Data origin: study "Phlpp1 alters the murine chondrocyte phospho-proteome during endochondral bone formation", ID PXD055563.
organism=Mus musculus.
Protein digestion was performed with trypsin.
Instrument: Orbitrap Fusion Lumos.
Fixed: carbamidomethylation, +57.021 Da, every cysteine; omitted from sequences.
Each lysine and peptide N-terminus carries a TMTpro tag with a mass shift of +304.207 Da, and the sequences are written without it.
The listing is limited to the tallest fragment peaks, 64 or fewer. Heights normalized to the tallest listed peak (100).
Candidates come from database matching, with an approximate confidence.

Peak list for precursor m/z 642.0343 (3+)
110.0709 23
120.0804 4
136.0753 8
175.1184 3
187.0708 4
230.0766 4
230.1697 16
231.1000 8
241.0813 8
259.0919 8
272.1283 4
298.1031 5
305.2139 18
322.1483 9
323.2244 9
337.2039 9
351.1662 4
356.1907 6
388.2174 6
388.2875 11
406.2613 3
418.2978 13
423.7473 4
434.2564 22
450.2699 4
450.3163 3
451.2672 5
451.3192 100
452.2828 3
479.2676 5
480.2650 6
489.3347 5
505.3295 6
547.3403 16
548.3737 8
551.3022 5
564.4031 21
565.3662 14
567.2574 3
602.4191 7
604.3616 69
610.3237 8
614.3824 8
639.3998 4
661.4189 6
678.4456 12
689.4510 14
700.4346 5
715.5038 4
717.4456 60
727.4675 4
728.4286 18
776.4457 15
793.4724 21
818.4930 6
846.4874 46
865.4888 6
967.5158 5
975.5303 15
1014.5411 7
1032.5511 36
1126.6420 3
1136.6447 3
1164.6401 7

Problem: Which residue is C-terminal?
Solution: K, that is, lysine.

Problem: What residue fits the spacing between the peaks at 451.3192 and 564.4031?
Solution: A residue mass of 113.0841, that of leucine or isoleucine (L/I), matches the observed gap of 113.0839.

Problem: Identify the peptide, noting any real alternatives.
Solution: {"ELGLEEGVDNLK": 0.99}

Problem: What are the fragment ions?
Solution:
| m/z | ion |
|---|---|
| 451.3192 | y1 |
| 564.4031 | y2 |
| 678.4456 | y3 |
| 793.4724 | y4 |
| 434.2564 | b1 |
| 547.3403 | b2 |
| 604.3616 | b3 |
| 717.4456 | b4 |
| 846.4874 | b5 |
| 975.5303 | b6 |
| 1032.5511 | b7 |
| 661.4189 | y3-NH3 |
| 776.4457 | y4-NH3 |
| 1014.5411 | b7-H2O |
| 406.2613 | a1 |
| 689.4510 | a4 |
| 818.4930 | a5 |
| 187.0708 | int(EG) |
| 230.0766 | int(DN) |
| 241.0813 | int(EE-H2O) |
| 259.0919 | int(EE) |
| 305.2139 | tag ion |

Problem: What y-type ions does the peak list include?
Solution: y1, y2, y3 and y4.

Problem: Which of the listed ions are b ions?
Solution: b1, b2, b3, b4, b5, b6 and b7.

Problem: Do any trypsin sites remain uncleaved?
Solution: No, none.